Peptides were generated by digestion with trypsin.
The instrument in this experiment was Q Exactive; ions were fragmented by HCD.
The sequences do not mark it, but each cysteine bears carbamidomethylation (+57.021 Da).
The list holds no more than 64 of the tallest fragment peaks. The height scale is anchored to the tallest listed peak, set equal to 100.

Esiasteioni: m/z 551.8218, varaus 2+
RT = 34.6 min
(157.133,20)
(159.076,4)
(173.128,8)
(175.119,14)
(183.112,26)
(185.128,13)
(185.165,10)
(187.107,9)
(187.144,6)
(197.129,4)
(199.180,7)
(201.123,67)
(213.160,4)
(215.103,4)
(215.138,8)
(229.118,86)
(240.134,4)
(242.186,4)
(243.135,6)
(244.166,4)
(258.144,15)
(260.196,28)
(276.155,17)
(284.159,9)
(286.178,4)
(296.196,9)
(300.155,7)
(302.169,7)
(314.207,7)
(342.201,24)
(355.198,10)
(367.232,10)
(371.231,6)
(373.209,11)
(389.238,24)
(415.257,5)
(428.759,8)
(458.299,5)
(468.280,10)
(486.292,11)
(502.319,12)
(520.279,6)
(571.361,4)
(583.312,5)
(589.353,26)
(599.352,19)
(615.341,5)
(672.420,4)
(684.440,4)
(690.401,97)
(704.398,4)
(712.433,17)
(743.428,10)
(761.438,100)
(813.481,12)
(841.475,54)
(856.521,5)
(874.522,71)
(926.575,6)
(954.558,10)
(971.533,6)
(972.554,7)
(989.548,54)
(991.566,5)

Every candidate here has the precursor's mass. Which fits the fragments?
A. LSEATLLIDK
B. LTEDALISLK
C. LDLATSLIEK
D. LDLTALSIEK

Answer C: LDLATSLIEK.

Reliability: 0.99
Fragment ions: 157.133 = internal LA-CO; 185.128 = internal LA; 201.123 = a2; 215.138 = internal IE-CO; 229.118 = b2; 243.135 = internal IE; 258.144 = y2-H2O; 276.155 = y2; 284.159 = internal TSL-H2O; 286.178 = y5-H2O 2+; 300.155 = internal DLA; 302.169 = internal TSL; 314.207 = a3; 342.201 = b3; 371.231 = y3-H2O; 373.209 = internal LATS; 389.238 = y3; 415.257 = internal TSLI; 428.759 = y8-H2O 2+; 502.319 = y4; 583.312 = b6-H2O; 589.353 = y5; 690.401 = y6; 743.428 = y7-H2O; 761.438 = y7; 874.522 = y8; 971.533 = y9-H2O; 989.548 = y9